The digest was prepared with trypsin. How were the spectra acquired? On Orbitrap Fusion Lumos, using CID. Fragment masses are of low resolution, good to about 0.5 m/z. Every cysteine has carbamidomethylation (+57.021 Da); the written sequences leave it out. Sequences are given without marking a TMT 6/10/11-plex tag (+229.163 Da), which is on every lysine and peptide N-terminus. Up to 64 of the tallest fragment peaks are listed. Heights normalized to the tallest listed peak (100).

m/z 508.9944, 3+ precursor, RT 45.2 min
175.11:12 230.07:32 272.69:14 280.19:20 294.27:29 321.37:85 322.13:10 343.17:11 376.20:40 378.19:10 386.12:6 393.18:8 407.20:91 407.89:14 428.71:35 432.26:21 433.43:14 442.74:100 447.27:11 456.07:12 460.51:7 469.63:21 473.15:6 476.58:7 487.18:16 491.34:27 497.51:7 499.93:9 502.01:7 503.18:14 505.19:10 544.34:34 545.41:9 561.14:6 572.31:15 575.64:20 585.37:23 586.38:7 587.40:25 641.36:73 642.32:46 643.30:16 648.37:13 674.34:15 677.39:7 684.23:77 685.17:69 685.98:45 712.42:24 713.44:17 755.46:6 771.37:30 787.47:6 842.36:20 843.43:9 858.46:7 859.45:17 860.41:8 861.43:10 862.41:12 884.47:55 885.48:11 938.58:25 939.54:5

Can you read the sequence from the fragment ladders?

Neutral mass 1523.961 Da (precursor m/z 508.9944, 3+).

From the C-terminus, the y series, with water plus one proton (19.018) as its origin:
y1 376.20: +357.18 = K(+229.16)
y2 447.27: +71.07 = A
y3 544.34: +97.07 = P
y4 641.36: +97.02 = P
y5 712.42: +71.06 = A
y7 938.58: +226.16 = a gap consistent with E + P, or L/I + L/I
What remains between the final y ion and the whole peptide (MH+)? 586.39 = K(+229.16) with the terminal +229.16

b ladder, read from the N-terminal end, beginning with a proton (1.007):
b1 587.40: +586.39 = K(+229.16) with the terminal +229.16
b? 884.47: +297.07 = a gap consistent with C(+57.02) + H

What the steps support is K<226.16>APPAK; they leave the rest open.

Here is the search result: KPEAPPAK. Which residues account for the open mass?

- PE: calculated 226.095, observed 226.16
Whole peptide: calculated 1523.964 Da, measured 1523.961.

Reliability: 99%
Peak assignments:
  272.69 y(3)++
  294.27 b(1)++
  321.37 y(4)++
  376.20 y(1)
  407.20 b(3)++
  442.74 b(4)++
  447.27 y(2)
  469.63 y(7)++
  491.34 b(5)++
  503.18 prec-H2O+++
  544.34 y(3)
  545.41 y(3) isotope
  575.64 b(7)++
  587.40 b(1)
  641.36 y(4)
  712.42 y(5)
  884.47 b(4)
  885.48 b(4) isotope
  938.58 y(7)
  939.54 y(7) isotope